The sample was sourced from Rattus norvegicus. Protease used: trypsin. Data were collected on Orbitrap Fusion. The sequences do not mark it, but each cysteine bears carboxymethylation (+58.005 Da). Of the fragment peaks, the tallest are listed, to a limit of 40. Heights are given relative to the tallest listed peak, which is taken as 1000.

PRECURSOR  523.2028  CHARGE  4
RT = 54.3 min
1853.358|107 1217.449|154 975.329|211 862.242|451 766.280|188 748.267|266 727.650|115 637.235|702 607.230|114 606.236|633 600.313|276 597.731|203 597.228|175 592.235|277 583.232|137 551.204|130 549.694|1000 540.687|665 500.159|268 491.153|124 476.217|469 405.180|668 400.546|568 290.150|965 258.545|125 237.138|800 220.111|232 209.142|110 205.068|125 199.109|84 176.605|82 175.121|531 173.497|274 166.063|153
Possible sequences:
- VHTECCHGDLLECADDR (very high)
Mods: only the fixed ones | Elemental formula: C81H124N24O35S3 | Calculated mass: 2088.7823 Da | Intensity explained: 65% | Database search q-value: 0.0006 | From protein: Albumin (ALB, P02768) | Neutral mass: 2088.782 Da
Fragment annotation:
1853.358|107 [none] 1217.449|154 [none] 975.329|211 [none] 862.242|451 [none] 766.280|188 [y6+] 748.267|266 [y6-H2O+] 727.650|115 [none] 637.235|702 [y5+] 607.230|114 [none] 606.236|633 [b10++] 600.313|276 [none] 597.731|203 [b10-H2O++ isotope] 597.228|175 [b10-H2O++] 592.235|277 [none] 583.232|137 [none] 551.204|130 [none] 549.694|1000 [b9++] 540.687|665 [b9-H2O++] 500.159|268 [none] 491.153|124 [none] 476.217|469 [y4+] 405.180|668 [y3+] 400.546|568 [none] 290.150|965 [y2+] 258.545|125 [none] 237.138|800 [b2+] 220.111|232 [none] 209.142|110 [a2+] 205.068|125 [none] 199.109|84 [none] 176.605|82 [none] 175.121|531 [y1+] 173.497|274 [none] 166.063|153 [none]